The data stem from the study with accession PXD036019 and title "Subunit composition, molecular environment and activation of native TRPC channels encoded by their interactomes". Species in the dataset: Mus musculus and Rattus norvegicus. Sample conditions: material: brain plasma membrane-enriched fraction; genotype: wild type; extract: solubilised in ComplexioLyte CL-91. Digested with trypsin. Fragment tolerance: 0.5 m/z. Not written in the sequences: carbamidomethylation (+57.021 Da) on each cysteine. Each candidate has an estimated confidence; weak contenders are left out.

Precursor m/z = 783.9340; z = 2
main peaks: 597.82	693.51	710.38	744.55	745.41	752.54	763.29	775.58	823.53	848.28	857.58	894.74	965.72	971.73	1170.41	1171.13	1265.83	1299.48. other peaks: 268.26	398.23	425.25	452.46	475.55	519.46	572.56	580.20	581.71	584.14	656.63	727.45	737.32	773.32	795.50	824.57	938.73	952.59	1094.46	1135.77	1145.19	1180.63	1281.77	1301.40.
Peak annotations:
y7 744.55
y8 +L 857.58
b2 +(pyro)-QR 268.26
b6 710.38
b7 +L 823.53
b8 +A 894.74
b9 +A 965.72
b11 +QS 1180.63
y7-NH3 727.45
y9-H2O 952.59
y12-H2O 1281.77
b5-NH3 580.20
b6-NH3 693.51
a7 795.50
y7 M+1 745.41
b7 M+1 824.57
Putative IDs: {"(pyro)-QREAELLAAQSLVR": "99%"}
Modified residues: cyclisation to pyroglutamate on the N-terminus; Calculated monoisotopic mass: 1565.8526 Da; Share of listed intensity explained: 45%; Bonds covered: 6 of 13